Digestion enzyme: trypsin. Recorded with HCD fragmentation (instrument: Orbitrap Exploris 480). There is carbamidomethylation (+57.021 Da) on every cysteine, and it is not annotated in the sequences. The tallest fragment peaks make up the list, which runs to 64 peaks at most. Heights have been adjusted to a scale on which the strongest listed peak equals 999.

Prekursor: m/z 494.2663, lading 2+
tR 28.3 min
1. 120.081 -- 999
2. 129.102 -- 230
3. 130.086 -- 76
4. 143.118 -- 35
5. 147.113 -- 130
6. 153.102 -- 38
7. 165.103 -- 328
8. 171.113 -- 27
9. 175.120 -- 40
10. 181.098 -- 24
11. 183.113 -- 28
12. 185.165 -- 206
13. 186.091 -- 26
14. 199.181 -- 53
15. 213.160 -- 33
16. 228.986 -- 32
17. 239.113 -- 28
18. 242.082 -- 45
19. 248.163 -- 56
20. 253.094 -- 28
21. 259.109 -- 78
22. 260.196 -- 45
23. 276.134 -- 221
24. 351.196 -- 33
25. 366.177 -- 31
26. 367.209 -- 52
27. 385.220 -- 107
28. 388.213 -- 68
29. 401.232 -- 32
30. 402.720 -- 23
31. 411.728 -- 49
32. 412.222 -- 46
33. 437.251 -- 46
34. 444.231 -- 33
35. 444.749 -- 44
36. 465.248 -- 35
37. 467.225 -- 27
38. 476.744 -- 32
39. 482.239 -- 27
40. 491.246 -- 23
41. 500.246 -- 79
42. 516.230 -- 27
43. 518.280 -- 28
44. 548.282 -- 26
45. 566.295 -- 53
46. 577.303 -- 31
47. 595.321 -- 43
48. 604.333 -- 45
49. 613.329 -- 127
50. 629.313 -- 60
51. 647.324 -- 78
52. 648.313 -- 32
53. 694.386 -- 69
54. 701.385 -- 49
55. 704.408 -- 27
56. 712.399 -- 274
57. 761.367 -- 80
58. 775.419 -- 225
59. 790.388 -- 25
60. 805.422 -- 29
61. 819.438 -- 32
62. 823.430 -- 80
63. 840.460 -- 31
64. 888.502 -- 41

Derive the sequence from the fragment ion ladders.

The precursor m/z of 494.2663 at charge 2+ translates to a neutral mass of 986.518 Da.

y series from the C-terminal end, starting value H2O + H+ (19.018):
y1 147.113: +128.095 = K
y2 248.163: +101.050 = T
y3 385.220: +137.057 = H
y4 500.246: +115.026 = D
y5 613.329: +113.083 = L/I
y6 712.399: +99.070 = V
y7 840.460: +128.061 = Q
From the last y ion to the whole peptide (MH+): 147.07 = F

With a calculated mass of 986.519 Da, FQVLDHTK is the matched peptide. The masses do not tell L from I, so that choice is not read from the ladders.

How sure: 99%
Matched peaks: 120.081 is imm F | 129.102 is y1-H2O | 130.086 is y1-NH3 | 147.113 is y1 | 185.165 is internal VL-CO | 213.160 is internal VL | 239.113 is internal HT | 248.163 is y2 | 253.094 is internal DH | 259.109 is b2-NH3 | 276.134 is b2 | 366.177 is internal LDH | 367.209 is y3-H2O | 385.220 is y3 | 411.728 is y7-H2O(2+) | 412.222 is y7-NH3(2+) | 465.248 is internal VLDH | 467.225 is internal LDHT | 482.239 is y4-H2O | 500.246 is y4 | 595.321 is y5-H2O | 613.329 is y5 | 694.386 is y6-H2O | 712.399 is y6 | 823.430 is y7-NH3 | 840.460 is y7